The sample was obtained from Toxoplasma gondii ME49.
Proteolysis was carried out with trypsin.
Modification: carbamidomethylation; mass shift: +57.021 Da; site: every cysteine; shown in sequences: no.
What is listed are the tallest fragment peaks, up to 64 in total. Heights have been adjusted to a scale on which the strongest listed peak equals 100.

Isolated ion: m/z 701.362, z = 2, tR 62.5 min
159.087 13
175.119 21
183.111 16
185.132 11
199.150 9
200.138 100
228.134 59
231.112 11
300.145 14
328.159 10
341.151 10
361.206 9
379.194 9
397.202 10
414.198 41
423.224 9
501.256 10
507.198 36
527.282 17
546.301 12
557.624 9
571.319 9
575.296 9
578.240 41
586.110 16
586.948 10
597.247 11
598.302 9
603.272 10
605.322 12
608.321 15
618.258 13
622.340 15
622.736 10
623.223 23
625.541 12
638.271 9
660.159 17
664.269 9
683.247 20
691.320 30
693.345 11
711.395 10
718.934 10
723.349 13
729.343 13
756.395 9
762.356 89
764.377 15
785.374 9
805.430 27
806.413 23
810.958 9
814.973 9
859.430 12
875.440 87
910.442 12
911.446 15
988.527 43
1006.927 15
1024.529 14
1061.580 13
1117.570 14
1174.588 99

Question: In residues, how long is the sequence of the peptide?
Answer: A total of 13 residues.

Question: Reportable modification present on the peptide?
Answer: No, none to report.

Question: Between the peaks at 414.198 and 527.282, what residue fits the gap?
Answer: Between the peaks lies a gap of 113.084, matching leucine or isoleucine (L/I), for which the residue mass is 113.084.

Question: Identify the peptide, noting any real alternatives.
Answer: NIGEIIALAGCDR 0.99

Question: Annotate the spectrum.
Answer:
y1	175.119
a2	200.138
b2	228.134
b4	414.198
y4	507.198
b5	527.282
y5	578.240
y6	691.320
y7	762.356
y8	875.440
y9	988.527
y10	1117.570
y11	1174.588

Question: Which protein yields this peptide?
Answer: transaldolase (TGME49_229360, S8F088), residues 452 to 464.

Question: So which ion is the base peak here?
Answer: Peak m/z 200.138 -> a2: the first 2 residues (NI), charge 1+, minus CO.